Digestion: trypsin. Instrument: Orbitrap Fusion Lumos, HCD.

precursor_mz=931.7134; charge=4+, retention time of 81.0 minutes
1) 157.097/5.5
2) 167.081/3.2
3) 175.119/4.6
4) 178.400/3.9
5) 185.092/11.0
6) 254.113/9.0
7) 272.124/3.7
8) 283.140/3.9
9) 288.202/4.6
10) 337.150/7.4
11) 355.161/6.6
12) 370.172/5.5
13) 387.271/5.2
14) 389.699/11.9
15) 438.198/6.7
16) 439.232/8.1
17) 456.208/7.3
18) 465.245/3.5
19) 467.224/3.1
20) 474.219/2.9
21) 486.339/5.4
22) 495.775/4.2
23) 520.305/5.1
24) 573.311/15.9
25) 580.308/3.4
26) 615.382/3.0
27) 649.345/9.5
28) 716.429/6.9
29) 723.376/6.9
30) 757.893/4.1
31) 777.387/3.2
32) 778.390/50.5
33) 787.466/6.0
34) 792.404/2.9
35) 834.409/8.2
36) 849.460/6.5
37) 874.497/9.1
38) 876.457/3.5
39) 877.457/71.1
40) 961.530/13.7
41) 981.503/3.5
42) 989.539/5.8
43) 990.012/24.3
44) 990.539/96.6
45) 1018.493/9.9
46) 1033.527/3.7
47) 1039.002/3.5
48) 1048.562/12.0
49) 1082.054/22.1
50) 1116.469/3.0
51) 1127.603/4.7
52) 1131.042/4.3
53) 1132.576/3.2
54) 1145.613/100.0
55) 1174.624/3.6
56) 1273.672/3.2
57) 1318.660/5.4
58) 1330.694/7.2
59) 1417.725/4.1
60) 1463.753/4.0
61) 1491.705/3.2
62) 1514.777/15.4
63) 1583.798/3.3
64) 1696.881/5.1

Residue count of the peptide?
Peptide length = 34 residues.

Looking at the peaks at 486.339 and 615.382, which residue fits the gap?
It works out to 129.043, which fits glutamate (E) (residue mass 129.043).

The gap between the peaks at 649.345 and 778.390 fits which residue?
The interval measures 129.045 and matches glutamate (E), residue mass 129.043.

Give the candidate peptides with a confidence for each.
(+304.21)-SQEEVLPSSTTPSPGGALS(+79.97)PSGQPSSSATEVVLR (very strong, 99%)

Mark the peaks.
mz,ion
157.097,int(PS-CO)
167.081,int(PS-H2O)
175.119,y1
185.092,int(PS)
254.113,int(PSS-H2O)
272.124,int(PSS)
283.140,int(GQP)
288.202,y2
370.172,int(PSGQ)
387.271,y3
467.224,int(PSGQP)
474.219,int(PSSTT)
486.339,y4
520.305,b2
573.311,y11²⁺
615.382,y5
649.345,b3
716.429,y6
757.893,y15²⁺
778.390,b4
787.466,y7
792.404,y16-H3PO4²⁺
849.460,a5
874.497,y8
877.457,b5
961.530,y9
990.012,y21-H3PO4²⁺
990.539,b6
1033.527,y22-H3PO4²⁺
1039.002,y21²⁺
1048.562,y10
1082.054,y23-H3PO4²⁺
1127.603,y11-H2O
1131.042,y23²⁺
1132.576,y24-H3PO4²⁺
1145.613,y11
1174.624,b8
1273.672,y12
1318.660,y28-H3PO4²⁺
1330.694,y13
1417.725,y14
1463.753,b11
1514.777,y15
1583.798,y16-H3PO4
1696.881,y17-H3PO4

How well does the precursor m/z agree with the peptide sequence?
Against the calculated m/z of 931.7126, the error is +0.9 ppm.

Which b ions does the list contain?
b2, b3, b4, b5, b6, b8 and b11.